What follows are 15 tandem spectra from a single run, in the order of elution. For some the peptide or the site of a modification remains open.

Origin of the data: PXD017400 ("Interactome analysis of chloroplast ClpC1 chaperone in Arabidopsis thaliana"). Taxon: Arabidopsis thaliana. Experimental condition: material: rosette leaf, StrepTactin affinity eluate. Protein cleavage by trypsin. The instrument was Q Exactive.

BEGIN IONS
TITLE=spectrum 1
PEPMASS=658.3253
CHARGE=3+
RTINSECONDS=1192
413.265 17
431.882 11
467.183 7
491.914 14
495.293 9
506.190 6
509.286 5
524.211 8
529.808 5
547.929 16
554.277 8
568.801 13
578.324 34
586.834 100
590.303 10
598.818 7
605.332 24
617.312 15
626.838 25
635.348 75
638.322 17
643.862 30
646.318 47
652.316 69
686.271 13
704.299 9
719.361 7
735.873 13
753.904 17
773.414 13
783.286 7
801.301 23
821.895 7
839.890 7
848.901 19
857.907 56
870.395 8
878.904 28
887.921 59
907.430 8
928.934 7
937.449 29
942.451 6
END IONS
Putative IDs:
1. VVDEGYNPSYGARPLRR with an aluminium ion in place of three protons (+23.958 Da); the site is not settled: 0.40
Marked peaks: 413.265 (y(7)++), 586.834 (y(10)++), 643.862 (y(11)++), 753.904 (y(13)++), 887.921 (y(15)++), 937.449 (y(16)++), 801.301 (b(7)), 529.808 (y(9)-NH3++), 578.324 (y(10)-NH3++), 635.348 (y(11)-NH3++), 878.904 (y(15)-H2O++), 928.934 (y(16)-NH3++), 506.190 (b(5)-H2O), 783.286 (b(7)-H2O), 652.316 (parent-H2O+++)

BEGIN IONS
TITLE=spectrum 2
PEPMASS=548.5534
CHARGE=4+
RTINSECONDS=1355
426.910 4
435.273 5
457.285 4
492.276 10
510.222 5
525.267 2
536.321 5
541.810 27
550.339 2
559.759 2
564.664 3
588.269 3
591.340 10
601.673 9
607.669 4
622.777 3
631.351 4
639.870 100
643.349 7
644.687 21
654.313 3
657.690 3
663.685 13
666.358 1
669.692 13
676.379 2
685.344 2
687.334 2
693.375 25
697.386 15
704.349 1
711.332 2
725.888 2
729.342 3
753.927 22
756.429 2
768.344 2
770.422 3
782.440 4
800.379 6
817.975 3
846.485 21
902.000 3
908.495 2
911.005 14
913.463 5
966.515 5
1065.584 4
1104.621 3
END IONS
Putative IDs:
1. (+57.02)-LAEEGKLDPVVGRQPQIER: 0.35
2. LAE(+57.02)EGKLDPVVGRQPQIER: 0.30
Marked peaks (top candidate): 770.422 (y(6)), 492.276 (y(8)++), 541.810 (y(9)++), 591.340 (y(10)++), 639.870 (y(11)++), 426.910 (y(11)+++), 697.386 (y(12)++), 753.927 (y(13)++), 817.975 (y(14)++), 846.485 (y(15)++), 564.664 (y(15)+++), 911.005 (y(16)++), 607.669 (y(16)+++), 685.344 (b(6)), 913.463 (b(8)), 908.495 (y(7)-H2O), 966.515 (y(8)-NH3), 1065.584 (y(9)-NH3), 631.351 (y(11)-NH3++), 902.000 (y(16)-H2O++)

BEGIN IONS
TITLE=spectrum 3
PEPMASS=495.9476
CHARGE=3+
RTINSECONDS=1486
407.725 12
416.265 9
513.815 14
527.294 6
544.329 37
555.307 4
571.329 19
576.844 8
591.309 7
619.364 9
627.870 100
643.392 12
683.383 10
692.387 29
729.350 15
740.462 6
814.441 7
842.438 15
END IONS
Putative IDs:
1. TELDRNLVQLQR as its M+1 isotope: 0.99
Cleavages seen: 8 of 11
Marked peaks: 416.265 (y(3)), 544.329 (y(4)), 643.392 (y(5)), 513.815 (y(8)++), 571.329 (y(9)++), 627.870 (y(10)++), 692.387 (y(11)++), 729.350 (b(6)), 842.438 (b(7)), 527.294 (y(4)-NH3), 619.364 (y(10)-NH3++), 683.383 (y(11)-H2O++), 814.441 (a(7))

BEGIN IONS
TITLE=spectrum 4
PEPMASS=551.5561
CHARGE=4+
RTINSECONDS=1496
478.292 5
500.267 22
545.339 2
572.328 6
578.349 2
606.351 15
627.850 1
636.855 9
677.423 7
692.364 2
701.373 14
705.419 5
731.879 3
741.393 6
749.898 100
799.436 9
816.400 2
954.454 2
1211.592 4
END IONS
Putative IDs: unassigned

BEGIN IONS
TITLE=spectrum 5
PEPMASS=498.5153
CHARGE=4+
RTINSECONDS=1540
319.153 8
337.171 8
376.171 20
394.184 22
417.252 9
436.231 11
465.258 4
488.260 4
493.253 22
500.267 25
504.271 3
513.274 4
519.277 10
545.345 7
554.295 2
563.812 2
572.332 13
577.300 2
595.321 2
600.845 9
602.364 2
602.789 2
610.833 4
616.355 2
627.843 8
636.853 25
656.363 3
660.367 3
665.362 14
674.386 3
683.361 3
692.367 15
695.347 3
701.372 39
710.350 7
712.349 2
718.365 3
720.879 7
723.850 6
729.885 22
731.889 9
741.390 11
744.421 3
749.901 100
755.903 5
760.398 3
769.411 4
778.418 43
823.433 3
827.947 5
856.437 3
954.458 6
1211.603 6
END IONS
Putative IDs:
1. (+57.02)-HAQVPEEARELEKELR: 0.35
2. H(+57.02)AQVPEEARELEKELR: 0.30
Marked peaks (top candidate): 417.252 (y(3)), 545.345 (y(4)), 674.386 (y(5)), 572.332 (y(9)++), 636.853 (y(10)++), 701.372 (y(11)++), 749.901 (y(12)++), 500.267 (y(12)+++), 394.184 (b(3)), 493.253 (b(4)), 602.789 (b(10)++), 723.850 (b(12)++), 656.363 (y(5)-H2O), 563.812 (y(9)-NH3++), 627.843 (y(10)-H2O++), 692.367 (y(11)-H2O++), 741.390 (y(12)-NH3++), 376.171 (b(3)-H2O), 465.258 (a(4))

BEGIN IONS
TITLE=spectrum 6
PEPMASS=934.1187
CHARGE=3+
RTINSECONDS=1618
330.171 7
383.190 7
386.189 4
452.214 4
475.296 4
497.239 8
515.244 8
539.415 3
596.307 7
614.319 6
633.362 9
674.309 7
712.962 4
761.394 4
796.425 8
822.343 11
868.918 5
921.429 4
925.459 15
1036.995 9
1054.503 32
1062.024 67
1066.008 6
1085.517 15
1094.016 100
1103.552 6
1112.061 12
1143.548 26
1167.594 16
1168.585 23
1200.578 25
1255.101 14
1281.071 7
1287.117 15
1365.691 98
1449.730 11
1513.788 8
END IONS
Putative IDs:
1. EVTANVGGGSSSNKM(+15.99)PTLEEYGTNLTK: 0.90
Cleavages seen: 12 of 26; Protein: Chaperone protein ClpC1, chloroplastic (CLPC1, Q9FI56); Position in protein: 240-266; Organism: Arabidopsis thaliana
Marked peaks: 475.296 (y(4)), 633.362 (y(6)), 796.425 (y(7)), 925.459 (y(8)), 1054.503 (y(9)), 1167.594 (y(10)), 1365.691 (y(12)), 1036.995 (y(19)++), 1094.016 (y(21)++), 1143.548 (y(22)++), 1200.578 (y(23)++), 330.171 (b(3)), 515.244 (b(5)), 614.319 (b(6)), 868.918 (y(15)-H2O++), 1062.024 (y(21)-CH4SO++), 1085.517 (y(21)-NH3++), 383.190 (b(4)-H2O), 497.239 (b(5)-H2O), 596.307 (b(6)-H2O)

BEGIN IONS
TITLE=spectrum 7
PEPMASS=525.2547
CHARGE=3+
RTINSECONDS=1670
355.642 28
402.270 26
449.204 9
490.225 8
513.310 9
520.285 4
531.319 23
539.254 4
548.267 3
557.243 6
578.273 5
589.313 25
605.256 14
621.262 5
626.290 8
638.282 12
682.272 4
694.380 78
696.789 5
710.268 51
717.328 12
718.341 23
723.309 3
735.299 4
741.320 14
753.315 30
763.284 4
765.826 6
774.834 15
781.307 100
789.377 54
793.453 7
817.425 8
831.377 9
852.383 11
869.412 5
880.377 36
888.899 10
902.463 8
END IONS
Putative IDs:
1. NVGSNVDAVYEVGVK + an aluminium ion in place of three protons (+23.958 Da) (site open): 0.40
Marked peaks: 402.270 (y(4)), 531.319 (y(5)), 694.380 (y(6)), 793.453 (y(7)), 710.268 (b(7)), 781.307 (b(8)), 880.377 (b(9)), 513.310 (y(5)-H2O), 763.284 (b(8)-H2O), 682.272 (a(7)), 753.315 (a(8)), 852.383 (a(9)), 449.204 (internal YEVG)

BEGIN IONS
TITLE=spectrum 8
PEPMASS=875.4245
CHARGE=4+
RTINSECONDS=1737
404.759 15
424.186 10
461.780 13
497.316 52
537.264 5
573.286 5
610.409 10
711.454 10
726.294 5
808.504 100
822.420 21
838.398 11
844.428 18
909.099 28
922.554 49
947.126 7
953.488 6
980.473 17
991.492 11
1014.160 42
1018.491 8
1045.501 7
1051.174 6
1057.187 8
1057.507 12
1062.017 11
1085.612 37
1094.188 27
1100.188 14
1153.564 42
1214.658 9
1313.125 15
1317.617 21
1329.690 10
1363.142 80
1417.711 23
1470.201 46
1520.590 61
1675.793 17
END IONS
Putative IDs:
1. TVEQTTLTEDNRFSTVGSDSDEYNPTLPKPR as its M+1 isotope: 0.85
Cleavages seen: 12 of 30; Protein: D-3-phosphoglycerate dehydrogenase 2, chloroplastic (PGDH2, O04130); Position in protein: 54-84; Organism: Arabidopsis thaliana
Marked peaks: 497.316 (y(4)), 610.409 (y(5)), 711.454 (y(6)), 808.504 (y(7)), 404.759 (y(7)++), 922.554 (y(8)), 461.780 (y(8)++), 1085.612 (y(9)), 1214.658 (y(10)), 1329.690 (y(11)), 1675.793 (y(15)), 838.398 (y(15)++), 1363.142 (y(24)++), 909.099 (y(24)+++), 1470.201 (y(26)++), 980.473 (y(26)+++), 1014.160 (y(27)+++)

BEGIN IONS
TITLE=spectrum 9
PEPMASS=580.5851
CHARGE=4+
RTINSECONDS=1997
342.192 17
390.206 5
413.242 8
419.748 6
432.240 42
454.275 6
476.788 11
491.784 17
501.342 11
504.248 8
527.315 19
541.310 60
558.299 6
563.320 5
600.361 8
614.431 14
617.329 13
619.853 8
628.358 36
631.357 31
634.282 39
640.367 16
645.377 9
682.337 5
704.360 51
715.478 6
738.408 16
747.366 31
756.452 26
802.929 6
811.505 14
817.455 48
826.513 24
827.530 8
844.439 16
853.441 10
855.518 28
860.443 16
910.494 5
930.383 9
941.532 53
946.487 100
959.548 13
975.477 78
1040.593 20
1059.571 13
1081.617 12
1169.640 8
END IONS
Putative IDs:
1. RFQPVKVPEPTVD(-18.01)ETIQILK: 0.70
2. RFQPVKVPEPT(-18.01)VDETIQILK: 0.10
3. RFQPVKVPEPTVDE(-18.01)TIQILK: 0.05
Protein: Chaperone protein ClpC1, chloroplastic (CLPC1, Q9FI56); Position in protein: 427-446; Organism: Arabidopsis thaliana
Marked peaks (top candidate): 501.342 (y(4)), 614.431 (y(5)), 715.478 (y(6)), 941.532 (y(8)), 1040.593 (y(9)), 619.853 (y(11)++), 432.240 (b(3)), 628.358 (b(5)), 756.452 (b(6)), 855.518 (b(7)), 476.788 (b(8)++), 1081.617 (b(9)), 541.310 (b(9)++), 640.367 (b(11)++), 738.408 (b(13)++), 802.929 (b(14)++), 853.441 (b(15)++), 826.513 (y(7)-H2O), 419.748 (b(7)-NH3++), 631.357 (b(11)-H2O++), 844.439 (b(15)-H2O++), 600.361 (a(5)), 827.530 (a(7))

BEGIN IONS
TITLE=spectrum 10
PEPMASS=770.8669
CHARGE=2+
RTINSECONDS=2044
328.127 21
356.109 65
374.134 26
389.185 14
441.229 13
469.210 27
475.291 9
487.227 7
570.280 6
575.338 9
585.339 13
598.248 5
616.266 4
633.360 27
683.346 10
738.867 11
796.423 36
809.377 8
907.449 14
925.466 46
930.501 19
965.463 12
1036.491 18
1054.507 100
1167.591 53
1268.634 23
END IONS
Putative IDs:
1. (+27.99)-M(+15.99)PTLEEYGTNLTK: 0.90
Cleavages seen: 8 of 12
Marked peaks: 475.291 (y(4)), 633.360 (y(6)), 796.423 (y(7)), 925.466 (y(8)), 1054.507 (y(9)), 1167.591 (y(10)), 1268.634 (y(11)), 683.346 (y(12)++), 374.134 (b(3)), 487.227 (b(4)), 616.266 (b(5)), 907.449 (y(8)-H2O), 1036.491 (y(9)-H2O), 469.210 (b(4)-H2O), 598.248 (b(5)-H2O), 738.867 (parent-CH4SO++), 570.280 (internal PTLEE)

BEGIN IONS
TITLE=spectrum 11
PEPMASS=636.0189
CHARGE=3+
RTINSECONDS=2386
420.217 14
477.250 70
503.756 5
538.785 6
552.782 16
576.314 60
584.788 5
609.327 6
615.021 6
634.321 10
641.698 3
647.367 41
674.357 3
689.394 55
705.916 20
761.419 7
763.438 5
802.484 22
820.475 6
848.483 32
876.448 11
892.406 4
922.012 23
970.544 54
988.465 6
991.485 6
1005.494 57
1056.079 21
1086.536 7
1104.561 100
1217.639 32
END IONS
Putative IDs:
1. LSFK(+57.02)DIDEVILVGGSTR: 0.45
2. (+57.02)-LSFKDIDEVILVGGSTR: 0.15
3. LSFKD(+57.02)IDEVILVGGSTR: 0.10
Marked peaks (top candidate): 420.217 (y(4)), 477.250 (y(5)), 576.314 (y(6)), 689.394 (y(7)), 802.484 (y(8)), 761.419 (b(6)), 876.448 (b(7)), 1005.494 (b(8)), 1104.561 (b(9)), 552.782 (b(9)++), 1217.639 (b(10)), 609.327 (b(10)++), 988.465 (b(8)-NH3), 1086.536 (b(9)-H2O)

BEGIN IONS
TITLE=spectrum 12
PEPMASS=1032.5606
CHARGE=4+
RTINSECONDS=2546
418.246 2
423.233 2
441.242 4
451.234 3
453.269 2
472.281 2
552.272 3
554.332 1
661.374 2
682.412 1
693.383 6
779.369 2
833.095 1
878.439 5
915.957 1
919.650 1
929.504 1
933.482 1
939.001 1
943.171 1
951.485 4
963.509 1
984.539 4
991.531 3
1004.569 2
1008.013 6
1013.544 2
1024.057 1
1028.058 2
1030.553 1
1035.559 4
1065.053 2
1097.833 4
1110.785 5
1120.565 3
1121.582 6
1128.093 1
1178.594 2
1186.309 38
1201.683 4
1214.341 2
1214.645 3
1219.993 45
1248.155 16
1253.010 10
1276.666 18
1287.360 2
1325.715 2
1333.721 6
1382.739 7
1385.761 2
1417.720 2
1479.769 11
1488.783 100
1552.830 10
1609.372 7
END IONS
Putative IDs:
1. GPNTVTPEILKPDVIGPGVNILAGWSDAIGPTGLDKDSRR as its M+1 isotope: 0.90
Cleavages seen: 16 of 39
Marked peaks: 418.246 (y(3)), 661.374 (y(5)), 1385.761 (y(13)), 693.383 (y(13)++), 915.957 (y(17)++), 951.485 (y(18)++), 1008.013 (y(19)++), 1121.582 (y(21)++), 1248.155 (y(24)++), 1276.666 (y(25)++), 1382.739 (y(27)++), 1488.783 (y(29)++), 1552.830 (y(30)++), 1035.559 (y(30)+++), 1609.372 (y(31)++), 1186.309 (y(34)+++), 1219.993 (y(35)+++), 1253.010 (y(36)+++), 878.439 (y(16)-H2O++), 1479.769 (y(29)-H2O++), 451.234 (b(5)-H2O), 552.272 (b(6)-H2O), 779.369 (b(8)-NH3), 991.531 (b(20)-NH3++), 1028.058 (parent-NH3++++), 453.269 (internal PEIL)

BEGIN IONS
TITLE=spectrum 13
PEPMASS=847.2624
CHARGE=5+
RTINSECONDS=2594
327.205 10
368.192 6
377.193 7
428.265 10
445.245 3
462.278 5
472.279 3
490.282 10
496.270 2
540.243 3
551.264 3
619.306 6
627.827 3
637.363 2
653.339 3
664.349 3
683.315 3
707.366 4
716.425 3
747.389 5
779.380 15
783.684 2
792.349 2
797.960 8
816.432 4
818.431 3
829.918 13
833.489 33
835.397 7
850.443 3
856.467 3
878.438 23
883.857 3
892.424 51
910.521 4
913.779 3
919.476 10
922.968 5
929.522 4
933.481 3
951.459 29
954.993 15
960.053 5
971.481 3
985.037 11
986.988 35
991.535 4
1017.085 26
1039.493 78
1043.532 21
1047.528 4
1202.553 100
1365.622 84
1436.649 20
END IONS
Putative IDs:
1. GPNHLTPVILKPDVIAPGVNILAGWTGM(+15.99)VGPTDLDIDPRR as its M+1 isotope: 0.85
Cleavages seen: 15 of 39
Marked peaks: 428.265 (y(3)), 627.827 (y(11)++), 779.380 (y(14)++), 829.918 (y(15)++), 922.968 (y(16)++), 951.459 (y(17)++), 986.988 (y(18)++), 1043.532 (y(19)++), 816.432 (b(8)), 929.522 (b(9)), 797.960 (b(15)++), 833.489 (b(16)++), 910.521 (b(18)++), 960.053 (b(19)++), 1017.085 (b(20)++), 619.306 (y(11)-NH3++), 747.389 (y(14)-CH4SO++), 327.205 (internal VNI), 368.192 (internal PGVN)

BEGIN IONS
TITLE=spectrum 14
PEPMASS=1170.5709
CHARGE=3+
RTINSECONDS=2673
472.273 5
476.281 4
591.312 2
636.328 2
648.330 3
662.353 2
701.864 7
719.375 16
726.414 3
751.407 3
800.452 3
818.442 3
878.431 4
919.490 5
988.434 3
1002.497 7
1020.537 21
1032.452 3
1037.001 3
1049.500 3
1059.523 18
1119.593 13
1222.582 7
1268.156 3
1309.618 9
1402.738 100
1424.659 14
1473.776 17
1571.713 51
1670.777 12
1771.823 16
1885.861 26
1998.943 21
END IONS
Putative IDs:
1. GIFVSSSAGNEGPN(+0.98)GM(+15.99)SVTNLAPWVTTVGASTIDR: 0.75
2. GIFVSSSAGNEGPNGM(+15.99)SVTN(+0.98)LAPWVTTVGASTIDR: 0.15
Protein: Subtilisin-like protease SBT1.6 (SBT1.6, O49607); Position in protein: 302-336; Organism: Arabidopsis thaliana
Marked peaks (top candidate): 662.353 (y(6)), 719.375 (y(7)), 818.442 (y(8)), 919.490 (y(9)), 1020.537 (y(10)), 1119.593 (y(11)), 1402.738 (y(13)), 701.864 (y(13)++), 1473.776 (y(14)), 591.312 (b(6)), 1049.500 (b(11)), 1059.523 (y(20)-NH3++), 1222.582 (y(24)-NH3++), 1032.452 (b(11)-NH3)

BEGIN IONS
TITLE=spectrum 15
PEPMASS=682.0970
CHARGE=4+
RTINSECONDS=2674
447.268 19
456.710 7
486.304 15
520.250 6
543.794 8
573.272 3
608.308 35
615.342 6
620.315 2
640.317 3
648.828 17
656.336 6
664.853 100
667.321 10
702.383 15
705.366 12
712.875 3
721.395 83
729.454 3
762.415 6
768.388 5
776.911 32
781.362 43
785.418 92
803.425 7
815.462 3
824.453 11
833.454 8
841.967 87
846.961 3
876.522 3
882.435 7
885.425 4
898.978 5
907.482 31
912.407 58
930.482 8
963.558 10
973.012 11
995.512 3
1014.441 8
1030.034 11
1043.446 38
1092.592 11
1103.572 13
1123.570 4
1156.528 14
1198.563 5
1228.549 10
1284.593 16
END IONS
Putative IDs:
1. AHPDVFNMMLQILED(-18.01)GRLTDSKGR: 0.15
2. AHPDVFNMMLQILEDGRLTD(-18.01)SKGR: 0.15
3. AHPDVFNMMLQILEDGRLT(-18.01)DSKGR: 0.05
Marked peaks (top candidate): 447.268 (y(4)), 543.794 (y(10)++), 608.308 (y(11)++), 664.853 (y(12)++), 721.395 (y(13)++), 785.418 (y(14)++), 841.967 (y(15)++), 907.482 (y(16)++), 973.012 (y(17)++), 1030.034 (y(18)++), 1103.572 (y(19)++), 520.250 (b(5)), 667.321 (b(6)), 781.362 (b(7)), 912.407 (b(8)), 456.710 (b(8)++), 1043.446 (b(9)), 1156.528 (b(10)), 1284.593 (b(11)), 1198.563 (y(11)-NH3), 656.336 (y(12)-NH3++), 712.875 (y(13)-NH3++), 776.911 (y(14)-NH3++), 833.454 (y(15)-NH3++), 898.978 (y(16)-NH3++), 573.272 (internal PDVFN)